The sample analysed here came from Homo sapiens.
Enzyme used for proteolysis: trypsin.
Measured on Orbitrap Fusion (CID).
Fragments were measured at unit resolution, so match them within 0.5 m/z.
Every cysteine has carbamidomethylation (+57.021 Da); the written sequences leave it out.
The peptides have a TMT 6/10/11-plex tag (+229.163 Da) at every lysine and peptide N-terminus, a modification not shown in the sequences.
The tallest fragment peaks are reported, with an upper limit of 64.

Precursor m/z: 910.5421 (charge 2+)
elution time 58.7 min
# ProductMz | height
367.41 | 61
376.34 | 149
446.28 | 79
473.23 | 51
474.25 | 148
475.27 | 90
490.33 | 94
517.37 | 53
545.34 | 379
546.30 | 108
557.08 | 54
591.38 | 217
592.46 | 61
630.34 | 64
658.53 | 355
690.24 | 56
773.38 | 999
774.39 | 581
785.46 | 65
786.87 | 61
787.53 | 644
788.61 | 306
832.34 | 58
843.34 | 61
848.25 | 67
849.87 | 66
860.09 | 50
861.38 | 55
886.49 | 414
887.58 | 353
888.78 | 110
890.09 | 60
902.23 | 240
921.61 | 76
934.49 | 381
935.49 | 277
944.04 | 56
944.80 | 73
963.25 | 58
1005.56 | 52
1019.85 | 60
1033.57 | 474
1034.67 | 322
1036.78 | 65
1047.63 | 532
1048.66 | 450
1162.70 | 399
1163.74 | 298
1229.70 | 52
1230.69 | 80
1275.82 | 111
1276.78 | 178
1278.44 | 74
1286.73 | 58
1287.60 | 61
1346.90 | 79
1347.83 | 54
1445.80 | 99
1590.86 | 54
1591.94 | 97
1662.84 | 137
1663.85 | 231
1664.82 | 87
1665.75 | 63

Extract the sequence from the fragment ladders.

The precursor at m/z 910.5421 with charge 2+ has a neutral mass of 1819.070 Da.

y-ion ladder, read starting at the C-terminus, from H2O plus a proton (19.018):
y1 376.34: +357.32 = K(+229.16)
y2 490.33: +113.99 = N
y3 591.38: +101.05 = T
y5 787.53: +196.15 = a gap, perhaps P + V
y6 934.49: +146.96 = F
y7 1047.63: +113.14 = L/I
y8 1162.70: +115.07 = D
y9 1275.82: +113.12 = L/I
y10 1346.90: +71.08 = A
Subtract the last y ion from the whole peptide (MH+): 473.18 = a gap, perhaps D + E, or F + P, or L/I + M, or M(+15.99) + P, after taking off the terminal +229.16

b series, N-terminal residue first, counted from a proton (1.007):
b2 474.25: +473.24 = a gap, perhaps D + E, or F + P, or L/I + M, or M(+15.99) + P, after taking off the terminal +229.16
b3 545.34: +71.09 = A
b4 658.53: +113.19 = L/I
b5 773.38: +114.85 = D
b6 886.49: +113.11 = L/I
b7 1033.57: +147.08 = F
b9 1229.70: +196.13 = a gap, perhaps P + V
From the final b ion to the whole peptide (MH+ minus water): 572.37 = a gap, not read here

Combined: [473.24]ALDLF[196.13]TNK. These steps give only the mass of each gap. L = Leu or Ile.

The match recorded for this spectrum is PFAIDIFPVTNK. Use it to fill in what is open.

473.24 = (+229.16)-PF (calculated 473.284)
196.13 = PV (calculated 196.121)
Calculated mass 1819.065 Da; observed 1819.070 Da.

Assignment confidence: high
Fragment annotation:
y1 376.34
y2 490.33
y3 591.38
y5 787.53
y6 934.49
y7 1047.63
y8 1162.70
y9 1275.82
y10 1346.90
b2 474.25
b3 545.34
b4 658.53
b5 773.38
b6 886.49
b7 1033.57
b9 1229.70
y2-NH3 473.23
a2 446.28
a3 517.37
a4 630.34
a7 1005.56
b3 iso1 546.30
y3 iso1 592.46
b5 iso1 774.39
y5 iso1 788.61
y6 iso1 935.49
b7 iso1 1034.67
y7 iso1 1048.66
y8 iso1 1163.74
y10 iso1 1347.83